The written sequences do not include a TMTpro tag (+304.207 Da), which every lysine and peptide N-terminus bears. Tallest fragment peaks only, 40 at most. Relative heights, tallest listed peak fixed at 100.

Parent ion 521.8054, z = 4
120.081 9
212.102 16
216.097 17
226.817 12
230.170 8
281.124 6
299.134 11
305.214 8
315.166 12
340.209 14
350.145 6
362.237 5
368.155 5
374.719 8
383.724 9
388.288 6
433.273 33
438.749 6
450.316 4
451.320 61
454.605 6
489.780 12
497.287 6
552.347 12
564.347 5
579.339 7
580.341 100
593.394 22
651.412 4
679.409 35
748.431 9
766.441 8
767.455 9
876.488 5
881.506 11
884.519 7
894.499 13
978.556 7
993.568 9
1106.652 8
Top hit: GAFVSQVLPNSSAAK [0.99]
Mods: only the fixed ones | Matched intensity: 80% | Cleavages seen: 12 of 14 | Observed mass: 2083.192 Da
Peak labels:
| m/z | ion |
|---|---|
| 451.320 | y1 |
| 593.394 | y3 |
| 767.455 | y5 |
| 881.506 | y6 |
| 978.556 | y7 |
| 489.780 | y7^2 |
| 362.237 | b1 |
| 433.273 | b2 |
| 580.341 | b3 |
| 679.409 | b4 |
| 766.441 | b5 |
| 894.499 | b6 |
| 993.568 | b7 |
| 1106.652 | b8 |
| 748.431 | b5-18 |
| 876.488 | b6-18 |
| 552.347 | a3 |
| 651.412 | a4 |
| 212.102 | internal-PN |
| 216.097 | internal-SQ |
| 281.124 | internal-PNS-18 |
| 299.134 | internal-PNS |
| 315.166 | internal-VSQ |
| 120.081 | imm(F) |
| 305.214 | intact tag |

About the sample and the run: The proteins underwent trypsin digestion. Instrument = Orbitrap Fusion Lumos.